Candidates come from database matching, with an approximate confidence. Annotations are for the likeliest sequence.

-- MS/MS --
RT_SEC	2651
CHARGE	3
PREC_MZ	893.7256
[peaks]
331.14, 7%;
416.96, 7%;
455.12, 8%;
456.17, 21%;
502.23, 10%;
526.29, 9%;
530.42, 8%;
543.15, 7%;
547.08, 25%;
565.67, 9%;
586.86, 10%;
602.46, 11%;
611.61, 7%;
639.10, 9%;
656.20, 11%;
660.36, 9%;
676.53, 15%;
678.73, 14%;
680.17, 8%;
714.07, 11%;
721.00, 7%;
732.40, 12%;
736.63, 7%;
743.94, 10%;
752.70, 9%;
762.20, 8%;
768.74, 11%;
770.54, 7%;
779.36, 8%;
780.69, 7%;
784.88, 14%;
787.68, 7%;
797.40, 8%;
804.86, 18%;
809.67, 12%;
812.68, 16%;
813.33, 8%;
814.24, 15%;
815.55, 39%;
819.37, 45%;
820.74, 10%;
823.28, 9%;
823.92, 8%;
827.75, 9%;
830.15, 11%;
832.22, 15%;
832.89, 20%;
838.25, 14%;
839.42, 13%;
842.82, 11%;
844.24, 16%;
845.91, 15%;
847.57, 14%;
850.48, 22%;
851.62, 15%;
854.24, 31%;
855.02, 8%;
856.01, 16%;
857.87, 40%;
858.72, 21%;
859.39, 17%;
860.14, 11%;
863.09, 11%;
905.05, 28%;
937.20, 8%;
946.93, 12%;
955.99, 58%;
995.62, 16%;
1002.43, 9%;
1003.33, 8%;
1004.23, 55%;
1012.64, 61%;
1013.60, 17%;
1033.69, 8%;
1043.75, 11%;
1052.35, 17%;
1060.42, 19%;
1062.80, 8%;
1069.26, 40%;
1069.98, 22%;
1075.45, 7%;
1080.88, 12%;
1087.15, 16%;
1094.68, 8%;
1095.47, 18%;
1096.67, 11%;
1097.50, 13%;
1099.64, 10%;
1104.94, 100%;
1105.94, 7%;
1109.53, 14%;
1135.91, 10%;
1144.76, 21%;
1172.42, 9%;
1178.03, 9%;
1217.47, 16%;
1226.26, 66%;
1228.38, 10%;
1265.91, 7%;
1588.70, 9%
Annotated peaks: 676.53 (y5) | 416.96 (y6^2 +R) | 995.62 (y7 +Y) | 547.08 (y8^2 +P) | 611.61 (y9^2 +E) | 768.74 (y11^2 +Y(+79.97)A) | 819.37 (y12^2 +T) | 905.05 (y14^2 +TA) | 1012.64 (y16^2 +NT) | 1069.26 (y17^2 +L) | 1104.94 (y18^2 +A) | 1226.26 (y19^2 +Y(+79.97)) | 856.01 (y20^3 +N) | 543.15 (b4) | 656.20 (b5 +L) | 842.82 (b14^2) | 1002.43 (b16^2 +YR) | 815.55 (y6-NH3) | 1075.45 (y8-NH3) | 455.12 (b3-NH3) | 721.00 (b12-H2O^2) | 854.24 (y13^2 or b7-NH3)
Best match: NNY(+79.97)ALNTTATY(+79.97)AEPYRPIQYR
Confidence: probable, 90%
Next best: NNY(+79.97)ALNTTATYAEPY(+79.97)RPIQYR - unlikely, 5%
Positional isomers that this scan does not fully resolve.
Chemical formula: C113H169N31O41P2 | Backbone bonds with an ion: 13 of 20 | Protein match: Plakophilin-4 (PKP4, Q99569) | Position in protein: 468-488 | Residues the ladder does not order: N6-T7, T8-A9, Y11-A12, P17-R21

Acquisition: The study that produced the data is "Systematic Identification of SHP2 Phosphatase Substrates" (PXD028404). The biological material was derived from Homo sapiens. The proteins underwent trypsin digestion. Measured on LTQ Orbitrap Velos (CID). Fragment tolerance: 0.5 m/z.